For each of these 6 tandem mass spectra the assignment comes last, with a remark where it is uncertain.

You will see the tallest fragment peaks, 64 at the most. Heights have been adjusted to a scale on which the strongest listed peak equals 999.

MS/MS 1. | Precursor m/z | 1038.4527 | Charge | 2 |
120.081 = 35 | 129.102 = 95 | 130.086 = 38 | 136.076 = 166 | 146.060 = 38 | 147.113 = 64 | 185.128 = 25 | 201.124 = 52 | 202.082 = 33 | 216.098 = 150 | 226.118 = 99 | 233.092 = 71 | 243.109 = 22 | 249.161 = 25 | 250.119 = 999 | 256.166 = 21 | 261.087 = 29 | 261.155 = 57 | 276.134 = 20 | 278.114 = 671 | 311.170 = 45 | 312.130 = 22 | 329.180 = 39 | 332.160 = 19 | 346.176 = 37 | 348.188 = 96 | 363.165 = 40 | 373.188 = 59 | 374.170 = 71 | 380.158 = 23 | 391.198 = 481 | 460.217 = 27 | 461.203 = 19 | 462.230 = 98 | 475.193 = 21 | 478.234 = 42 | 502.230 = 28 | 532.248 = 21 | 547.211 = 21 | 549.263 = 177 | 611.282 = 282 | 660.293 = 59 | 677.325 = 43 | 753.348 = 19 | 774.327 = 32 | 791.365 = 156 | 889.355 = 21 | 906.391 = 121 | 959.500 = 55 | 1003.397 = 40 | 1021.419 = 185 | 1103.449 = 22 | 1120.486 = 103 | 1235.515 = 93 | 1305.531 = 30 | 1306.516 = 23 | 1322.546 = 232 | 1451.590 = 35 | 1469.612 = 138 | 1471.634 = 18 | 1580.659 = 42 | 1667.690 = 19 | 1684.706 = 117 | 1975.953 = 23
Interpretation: NYISQFSDVDDNQSNSNK as its M+1 isotope
Reliability: 99%
Fragment matches: {"y1": 147.113, "y2": 261.155, "y3": 348.188, "y4": 462.230, "y5": 549.263, "y6": 677.325, "y7": 791.365, "y8": 906.391, "y9": 1021.419, "y10": 1120.486, "y11": 1235.515, "y12": 1322.546, "y13": 1469.612, "y15": 1684.706, "b2": 278.114, "b3": 391.198, "b4": 478.234, "y1-H2O": 129.102, "y1-NH3": 130.086, "y6-NH3": 660.293, "y14-NH3": 1580.659, "y15-NH3": 1667.690, "b2-NH3": 261.087, "b3-H2O": 373.188, "b3-NH3": 374.170, "b4-H2O": 460.217, "b4-NH3": 461.203, "a2": 250.119, "internal-IS": 201.124, "internal-SN": 202.082, "internal-SQ": 216.098, "internal-NQ": 243.109, "internal-QF": 276.134, "internal-ISQ-H2O": 311.170, "internal-ISQ": 329.180, "internal-SQF": 363.165, "imm F": 120.081, "imm Y": 136.076}

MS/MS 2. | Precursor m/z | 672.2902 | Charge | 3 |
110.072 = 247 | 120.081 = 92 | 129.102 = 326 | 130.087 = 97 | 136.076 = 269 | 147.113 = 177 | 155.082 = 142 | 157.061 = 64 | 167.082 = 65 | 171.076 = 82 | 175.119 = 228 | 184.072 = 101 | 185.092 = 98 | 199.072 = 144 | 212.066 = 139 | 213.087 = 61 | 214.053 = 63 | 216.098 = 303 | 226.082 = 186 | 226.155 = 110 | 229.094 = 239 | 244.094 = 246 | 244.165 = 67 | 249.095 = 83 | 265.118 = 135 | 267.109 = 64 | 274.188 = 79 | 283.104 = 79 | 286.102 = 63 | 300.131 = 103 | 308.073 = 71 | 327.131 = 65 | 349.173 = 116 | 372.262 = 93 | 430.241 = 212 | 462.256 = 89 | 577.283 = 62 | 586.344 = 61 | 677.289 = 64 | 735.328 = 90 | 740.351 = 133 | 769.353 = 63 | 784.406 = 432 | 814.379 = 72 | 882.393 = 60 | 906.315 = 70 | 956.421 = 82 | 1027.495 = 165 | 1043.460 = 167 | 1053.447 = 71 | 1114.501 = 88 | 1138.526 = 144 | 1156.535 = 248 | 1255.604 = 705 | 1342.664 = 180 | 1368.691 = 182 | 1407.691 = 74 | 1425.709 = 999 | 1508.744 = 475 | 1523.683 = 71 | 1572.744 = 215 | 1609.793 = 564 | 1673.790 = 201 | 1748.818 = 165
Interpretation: NETM[Oxidation]GLVEQDES[Phospho]RPASR
Reliability: 90%
Fragment matches: {"y1": 175.119, "y4": 430.241, "y5": 586.344, "y7": 882.393, "y11^2": 677.289, "y13": 1523.683, "b2": 244.094, "y6-H2O": 735.328, "y7-H3PO4": 784.406, "y9-H3PO4": 1027.495, "y10-H3PO4": 1156.535, "y11-H3PO4": 1255.604, "y12-H3PO4": 1368.691, "y13-H3PO4": 1425.709, "y14-H3PO4": 1572.744, "y15-H3PO4": 1673.790, "b2-H2O": 226.082, "b3-H2O": 327.131, "a2": 216.098}

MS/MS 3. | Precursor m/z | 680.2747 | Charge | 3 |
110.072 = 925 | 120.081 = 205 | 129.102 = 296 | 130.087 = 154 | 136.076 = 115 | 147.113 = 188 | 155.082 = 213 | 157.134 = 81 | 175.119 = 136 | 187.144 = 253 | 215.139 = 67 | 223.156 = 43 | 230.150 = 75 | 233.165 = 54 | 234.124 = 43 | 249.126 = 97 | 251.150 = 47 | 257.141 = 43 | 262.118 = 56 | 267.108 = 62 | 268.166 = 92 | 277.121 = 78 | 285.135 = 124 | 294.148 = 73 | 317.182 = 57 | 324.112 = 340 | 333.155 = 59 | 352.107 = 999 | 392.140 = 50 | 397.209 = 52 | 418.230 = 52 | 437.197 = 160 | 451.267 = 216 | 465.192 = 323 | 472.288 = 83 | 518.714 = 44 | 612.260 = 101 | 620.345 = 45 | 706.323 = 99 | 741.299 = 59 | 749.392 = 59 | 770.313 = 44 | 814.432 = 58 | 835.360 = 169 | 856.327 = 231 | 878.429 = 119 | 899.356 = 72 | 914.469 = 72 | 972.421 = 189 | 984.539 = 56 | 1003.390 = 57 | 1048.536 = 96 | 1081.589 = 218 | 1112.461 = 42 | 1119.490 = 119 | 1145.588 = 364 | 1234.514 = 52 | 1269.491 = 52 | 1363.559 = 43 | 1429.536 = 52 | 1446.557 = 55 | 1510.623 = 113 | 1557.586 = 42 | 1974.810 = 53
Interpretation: C[Pyro-carbamidomethyl]AHLFEDFHEC[Carbamidomethyl]QTSM[Oxidation]K
Reliability: 70%
Fragment matches: {"y1": 147.113, "y2": 294.148, "y6": 770.313, "y7": 899.356, "y8^2": 518.714, "b3": 352.107, "b4": 465.192, "b5": 612.260, "b6": 741.299, "b7": 856.327, "b8": 1003.390, "b10": 1269.491, "b11": 1429.536, "b12": 1557.586, "y1-H2O": 129.102, "y1-NH3": 130.087, "y2-CH4SO": 230.150, "y2-NH3": 277.121, "y3-CH4SO": 317.182, "y4-CH4SO": 418.230, "y6-CH4SO": 706.323, "y8-CH4SO": 972.421, "y9-CH4SO": 1119.490, "y10-CH4SO": 1234.514, "y11-CH4SO": 1363.559, "y12-CH4SO": 1510.623, "y13-H2O^2": 835.360, "a3": 324.112, "a4": 437.197, "internal-HL-CO": 223.156, "internal-HL": 251.150, "internal-FH-CO": 257.141, "internal-HE": 267.108, "internal-FH": 285.135, "imm H": 110.072, "imm F": 120.081}

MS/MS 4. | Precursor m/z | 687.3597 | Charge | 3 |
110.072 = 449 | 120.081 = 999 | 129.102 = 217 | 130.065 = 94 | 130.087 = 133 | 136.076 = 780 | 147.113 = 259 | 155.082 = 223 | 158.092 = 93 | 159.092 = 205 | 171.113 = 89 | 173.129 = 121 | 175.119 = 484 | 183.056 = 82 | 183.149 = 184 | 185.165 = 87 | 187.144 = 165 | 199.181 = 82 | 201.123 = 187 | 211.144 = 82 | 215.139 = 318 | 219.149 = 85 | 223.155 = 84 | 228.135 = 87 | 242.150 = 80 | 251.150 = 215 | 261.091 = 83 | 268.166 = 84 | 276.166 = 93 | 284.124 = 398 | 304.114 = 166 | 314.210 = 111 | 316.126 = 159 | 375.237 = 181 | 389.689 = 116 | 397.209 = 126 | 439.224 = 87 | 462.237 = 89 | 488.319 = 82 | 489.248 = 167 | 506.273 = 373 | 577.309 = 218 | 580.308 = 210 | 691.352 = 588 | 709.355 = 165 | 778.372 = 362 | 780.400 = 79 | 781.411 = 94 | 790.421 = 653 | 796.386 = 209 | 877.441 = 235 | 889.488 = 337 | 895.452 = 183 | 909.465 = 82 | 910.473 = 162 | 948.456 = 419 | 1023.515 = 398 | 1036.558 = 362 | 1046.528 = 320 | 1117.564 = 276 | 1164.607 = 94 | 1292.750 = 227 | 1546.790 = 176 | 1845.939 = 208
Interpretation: HLSLEESVQFVVNAPYAR as its M+1 isotope
Reliability: 99%
Fragment matches: {"y1": 175.119, "y4": 506.273, "y5": 577.309, "y6": 691.352, "y7": 790.421, "y8": 889.488, "y9": 1036.558, "y10": 1164.607, "b2": 251.150, "b5": 580.308, "b6": 709.355, "b7": 796.386, "b8": 895.452, "b9": 1023.515, "y1-NH3": 158.092, "y4-NH3": 489.248, "b7-H2O": 778.372, "b7-H2O^2": 389.689, "b8-H2O": 877.441, "b8-H2O^2": 439.224, "a2": 223.155, "internal-LS-CO": 173.129, "internal-LS": 201.123, "internal-VQ": 228.135, "internal-LSL": 314.210, "internal-SVQF": 462.237, "imm H": 110.072, "imm F": 120.081, "imm Y": 136.076}

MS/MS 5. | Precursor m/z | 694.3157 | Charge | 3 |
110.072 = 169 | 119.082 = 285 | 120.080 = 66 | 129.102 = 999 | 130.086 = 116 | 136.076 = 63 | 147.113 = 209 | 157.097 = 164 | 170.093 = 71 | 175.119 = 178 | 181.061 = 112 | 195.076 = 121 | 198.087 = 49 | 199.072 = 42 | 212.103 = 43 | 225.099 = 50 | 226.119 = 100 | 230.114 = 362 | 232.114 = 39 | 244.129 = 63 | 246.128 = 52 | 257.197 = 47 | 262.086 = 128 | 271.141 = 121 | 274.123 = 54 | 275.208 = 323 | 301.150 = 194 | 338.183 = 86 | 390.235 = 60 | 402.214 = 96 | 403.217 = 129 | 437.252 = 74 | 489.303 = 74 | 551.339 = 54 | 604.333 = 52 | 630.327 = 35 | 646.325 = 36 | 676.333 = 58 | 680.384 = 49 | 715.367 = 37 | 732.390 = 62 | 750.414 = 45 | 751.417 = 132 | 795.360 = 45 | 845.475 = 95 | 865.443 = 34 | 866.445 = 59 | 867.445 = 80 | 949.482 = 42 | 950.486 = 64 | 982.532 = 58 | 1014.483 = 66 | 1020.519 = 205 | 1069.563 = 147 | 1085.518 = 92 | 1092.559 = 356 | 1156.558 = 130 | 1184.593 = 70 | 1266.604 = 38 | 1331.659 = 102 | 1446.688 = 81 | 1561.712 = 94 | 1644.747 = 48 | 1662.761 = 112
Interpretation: GVNM[Oxidation]TDDFDSHLQDVDKK as its M+1 isotope
Reliability: 99%
Fragment matches: {"y1": 147.113, "y2": 275.208, "y3": 390.235, "y4": 489.303, "y5": 604.333, "y6": 732.390, "y7": 845.475, "y8": 982.532, "y9": 1069.563, "y10": 1184.593, "y11": 1331.659, "y12": 1446.688, "y13": 1561.712, "y14": 1662.761, "b2": 157.097, "b3": 271.141, "y1-NH3": 130.086, "y2-H2O": 257.197, "y6-NH3": 715.367, "y14-H2O": 1644.747, "a2": 129.102, "internal-SH": 225.099, "internal-DK": 244.129, "internal-NM[Oxidation]": 262.086, "internal-SHL": 338.183, "imm H": 110.072, "imm F": 120.080}

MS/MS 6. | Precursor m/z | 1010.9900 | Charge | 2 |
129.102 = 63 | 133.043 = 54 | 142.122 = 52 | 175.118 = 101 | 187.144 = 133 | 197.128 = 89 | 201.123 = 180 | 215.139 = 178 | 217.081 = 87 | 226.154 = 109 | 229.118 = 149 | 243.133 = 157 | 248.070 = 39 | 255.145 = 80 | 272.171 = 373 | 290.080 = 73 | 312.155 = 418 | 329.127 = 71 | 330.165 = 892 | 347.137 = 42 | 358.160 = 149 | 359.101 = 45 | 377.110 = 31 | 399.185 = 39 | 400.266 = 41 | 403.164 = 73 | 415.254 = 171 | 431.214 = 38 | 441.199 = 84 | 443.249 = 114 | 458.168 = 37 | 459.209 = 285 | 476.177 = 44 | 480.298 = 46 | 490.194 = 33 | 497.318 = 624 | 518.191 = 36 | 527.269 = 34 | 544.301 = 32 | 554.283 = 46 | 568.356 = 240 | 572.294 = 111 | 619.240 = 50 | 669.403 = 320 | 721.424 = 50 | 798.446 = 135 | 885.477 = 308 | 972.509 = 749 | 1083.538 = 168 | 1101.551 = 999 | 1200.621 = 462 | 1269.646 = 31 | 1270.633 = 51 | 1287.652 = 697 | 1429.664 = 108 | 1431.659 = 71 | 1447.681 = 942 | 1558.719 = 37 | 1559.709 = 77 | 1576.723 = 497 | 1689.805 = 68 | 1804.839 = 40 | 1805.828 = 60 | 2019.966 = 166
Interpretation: ITDLEC[Carbamidomethyl]SVESSETAPKPR as its M+2 isotope
Reliability: 99%
Fragment matches: {"y1": 175.118, "y2": 272.171, "y3": 400.266, "y4": 497.318, "y5": 568.356, "y6": 669.403, "y7": 798.446, "y8": 885.477, "y9": 972.509, "y10": 1101.551, "y11": 1200.621, "y12": 1287.652, "y13": 1447.681, "y14": 1576.723, "y15": 1689.805, "y16": 1804.839, "b2": 215.139, "b3": 330.165, "b4": 443.249, "b5": 572.294, "y2-NH3": 255.145, "y10-H2O": 1083.538, "y12-H2O": 1269.646, "y12-NH3": 1270.633, "y13-H2O": 1429.664, "y14-H2O": 1558.719, "y14-NH3": 1559.709, "b2-H2O": 197.128, "b3-H2O": 312.155, "b5-H2O": 554.283, "a2": 187.144, "a4": 415.254, "internal-DL-CO": 201.123, "internal-TD": 217.081, "internal-PK": 226.154, "internal-DL": 229.118, "internal-LE": 243.133, "internal-C[Carbamidomethyl]S": 248.070, "internal-EC[Carbamidomethyl]": 290.080, "internal-C[Carbamidomethyl]SV-H2O": 329.127, "internal-C[Carbamidomethyl]SV": 347.137, "internal-DLE": 358.160, "internal-EC[Carbamidomethyl]S-H2O": 359.101, "internal-EC[Carbamidomethyl]S": 377.110, "internal-ETAP": 399.185, "internal-LEC[Carbamidomethyl]": 403.164, "internal-TDLE": 459.209, "internal-EC[Carbamidomethyl]SV": 476.177, "internal-LEC[Carbamidomethyl]S": 490.194, "internal-DLEC[Carbamidomethyl]": 518.191, "imm C(cam)": 133.043, "y16+i": 1805.828}

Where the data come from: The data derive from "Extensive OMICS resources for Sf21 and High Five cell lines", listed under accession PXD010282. The study covers Spodoptera frugiperda and Trichoplusia ni. Proteolytic enzyme: trypsin. Multiply charged fragments may be listed at their singly charged m/z, since the data were charge-deconvoluted.